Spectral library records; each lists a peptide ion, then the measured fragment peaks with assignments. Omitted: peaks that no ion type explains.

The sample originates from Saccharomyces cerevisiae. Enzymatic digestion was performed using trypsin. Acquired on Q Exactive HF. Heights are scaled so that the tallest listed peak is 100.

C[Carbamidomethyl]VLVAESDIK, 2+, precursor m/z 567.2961
(84.08,20) immonium K-NH3
(86.10,73) immonium L/I
(129.10,50) y1-H2O
(133.04,17) a1
(147.11,34) y1
(232.11,100) a2
(260.11,33) b2
(373.19,10) b3
(403.15,11) internal AESD
(462.26,7) y4
(662.34,14) y6
(874.49,7) y8
Match confidence: 98%